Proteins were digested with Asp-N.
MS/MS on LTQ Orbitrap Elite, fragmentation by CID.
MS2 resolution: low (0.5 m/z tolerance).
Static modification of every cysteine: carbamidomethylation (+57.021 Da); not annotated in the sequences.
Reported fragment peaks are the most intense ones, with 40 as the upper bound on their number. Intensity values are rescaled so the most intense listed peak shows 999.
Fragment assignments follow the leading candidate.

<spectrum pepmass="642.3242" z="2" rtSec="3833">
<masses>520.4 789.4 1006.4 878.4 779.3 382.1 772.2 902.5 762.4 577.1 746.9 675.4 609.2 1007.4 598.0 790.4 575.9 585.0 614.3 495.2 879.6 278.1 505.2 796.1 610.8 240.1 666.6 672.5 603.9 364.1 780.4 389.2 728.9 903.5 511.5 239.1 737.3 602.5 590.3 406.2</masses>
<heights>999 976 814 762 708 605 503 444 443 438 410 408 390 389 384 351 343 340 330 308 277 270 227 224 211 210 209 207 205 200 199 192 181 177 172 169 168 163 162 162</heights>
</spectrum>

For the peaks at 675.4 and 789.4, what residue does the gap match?
Gap 114.0: asparagine (N), residue mass 114.0.

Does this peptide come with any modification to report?
Nope.

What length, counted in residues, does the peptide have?
Residue count: 11.

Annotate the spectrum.
278.1 is y2+ +KM, 406.2 is y3+ +Q, 505.2 is y4+ +V, 675.4 is y6+ +GL, 789.4 is y7+ +N, 902.5 is y8+ +I, 520.4 is y9++ +H, 585.0 is y10++ +E, 382.1 is b3+ +DEH, 495.2 is b4+ +I, 609.2 is b5+ +N, 779.3 is b7+ +GL, 878.4 is b8+ +V, 1006.4 is b9+ +Q, 389.2 is y3-NH3+, 364.1 is b3-H2O+, 780.4 is b7+ iso1, 790.4 is y7+ iso1, 879.6 is b8+ iso1, 903.5 is y8+ iso1, 1007.4 is b9+ iso1

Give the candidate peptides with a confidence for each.
DEHINGLVQKM (0.99)

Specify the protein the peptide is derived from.
Large ribosomal subunit protein uL30B (rpl702, P25457), residues 239 to 249.

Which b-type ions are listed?
b3, b4, b5, b7, b8 and b9.